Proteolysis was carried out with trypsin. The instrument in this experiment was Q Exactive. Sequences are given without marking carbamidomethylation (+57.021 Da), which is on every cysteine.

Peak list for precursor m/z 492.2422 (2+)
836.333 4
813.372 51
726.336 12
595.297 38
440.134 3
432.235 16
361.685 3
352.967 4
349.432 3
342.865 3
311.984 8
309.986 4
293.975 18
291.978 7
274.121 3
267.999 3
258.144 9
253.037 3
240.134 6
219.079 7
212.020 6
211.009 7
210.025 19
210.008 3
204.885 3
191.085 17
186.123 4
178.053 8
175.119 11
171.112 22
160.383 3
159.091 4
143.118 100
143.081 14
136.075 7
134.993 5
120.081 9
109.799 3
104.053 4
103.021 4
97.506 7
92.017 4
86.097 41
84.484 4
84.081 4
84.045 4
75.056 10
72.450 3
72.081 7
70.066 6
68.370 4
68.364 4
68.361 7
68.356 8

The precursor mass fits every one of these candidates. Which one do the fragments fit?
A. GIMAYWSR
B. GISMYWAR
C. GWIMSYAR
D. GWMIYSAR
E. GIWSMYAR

It is B, GISMYWAR.

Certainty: 0.99
Matched peaks: 175.119: y1, 432.235: y3, 595.297: y4, 726.336: y5, 813.372: y6, 171.112: b2, 258.144: b3, 240.134: b3-H2O, 143.118: a2, 191.085: internal SM-CO, 219.079: internal SM, 86.097: imm L/I, 104.053: imm M, 136.075: imm Y, 159.091: imm W